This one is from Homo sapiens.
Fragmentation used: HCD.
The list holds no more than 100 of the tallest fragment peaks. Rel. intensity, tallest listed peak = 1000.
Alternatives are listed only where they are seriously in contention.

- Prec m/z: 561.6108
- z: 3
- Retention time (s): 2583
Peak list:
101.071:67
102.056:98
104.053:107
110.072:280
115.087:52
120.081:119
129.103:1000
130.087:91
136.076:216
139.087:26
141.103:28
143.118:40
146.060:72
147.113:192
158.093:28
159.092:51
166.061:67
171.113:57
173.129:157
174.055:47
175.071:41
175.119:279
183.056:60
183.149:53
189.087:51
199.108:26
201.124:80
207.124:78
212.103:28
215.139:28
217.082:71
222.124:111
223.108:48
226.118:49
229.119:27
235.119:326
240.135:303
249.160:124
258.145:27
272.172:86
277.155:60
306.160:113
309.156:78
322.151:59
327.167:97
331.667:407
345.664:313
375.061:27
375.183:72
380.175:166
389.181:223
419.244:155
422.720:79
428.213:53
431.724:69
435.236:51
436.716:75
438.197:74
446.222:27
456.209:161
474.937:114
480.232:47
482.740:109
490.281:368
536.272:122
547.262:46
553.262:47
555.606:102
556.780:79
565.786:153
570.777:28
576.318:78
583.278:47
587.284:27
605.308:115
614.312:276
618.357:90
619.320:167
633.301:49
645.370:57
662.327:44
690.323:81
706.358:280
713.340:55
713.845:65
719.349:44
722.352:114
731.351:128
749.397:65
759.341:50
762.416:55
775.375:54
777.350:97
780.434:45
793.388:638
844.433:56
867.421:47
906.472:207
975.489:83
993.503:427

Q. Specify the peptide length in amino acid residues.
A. It has 15 residues.

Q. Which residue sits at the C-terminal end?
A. R, that is, arginine.

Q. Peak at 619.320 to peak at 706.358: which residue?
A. The two peaks differ by 87.038; this matches serine (S), residue mass 87.032.

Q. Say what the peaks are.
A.
m/z 175.119: y1 +R
m/z 306.160: y2 +M
m/z 419.244: y3 +L
m/z 490.281: y4 +A
m/z 619.320: y5 +E
m/z 706.358: y6 +S
m/z 793.388: y7 +S
m/z 906.472: y8 +L
m/z 993.503: y9 +S
m/z 565.786: y10^2 +H
m/z 614.312: y11^2 +P
m/z 722.352: y13^2 +SE
m/z 240.135: b2 +[Gln->pyro-Glu]-QK
m/z 327.167: b3 +S
m/z 456.209: b4 +E
m/z 553.262: b5 +P
m/z 690.323: b6 +H
m/z 345.664: b6^2
m/z 777.350: b7 +S
m/z 389.181: b7^2
m/z 158.093: y1-17
m/z 775.375: y7-18
m/z 975.489: y9-18
m/z 556.780: y10-18^2
m/z 605.308: y11-18^2
m/z 713.340: y13-18^2
m/z 222.124: b2-18
m/z 223.108: b2-17
m/z 309.156: b3-18
m/z 438.197: b4-18
m/z 759.341: b7-18
m/z 380.175: b7-18^2
m/z 436.716: b8-18^2
m/z 480.232: b9-18^2
m/z 428.213: a4
m/z 662.327: a6
m/z 555.606: p-18^3
m/z 173.129: internal SL-28
m/z 175.071: internal SS
m/z 189.087: internal SE-28
m/z 201.124: internal SL
m/z 207.124: internal PH-28
m/z 217.082: internal SE
m/z 235.119: internal PH
m/z 322.151: internal PHS
m/z 435.236: internal PHSL
m/z 101.071: Q immonium
m/z 102.056: E immonium
m/z 104.053: M immonium
m/z 110.072: H immonium
m/z 713.845: y13-18^2 iso1

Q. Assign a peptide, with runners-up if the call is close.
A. [Gln->pyro-Glu]-QKSEPHSLSSEALMR
Confidence: near certain

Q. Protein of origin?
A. Diablo IAP-binding mitochondrial protein (DIABLO, Q9NR28), residues 61 to 75.

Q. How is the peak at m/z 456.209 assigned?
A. The ion at m/z 456.209 is b4, corresponding to the first 4 residues (QKSE), charge 1+.

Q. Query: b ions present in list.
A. b2, b3, b4, b5, b6 and b7.

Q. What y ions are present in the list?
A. y1, y2, y3, y4, y5, y6, y7, y8, y9, y10, y11 and y13.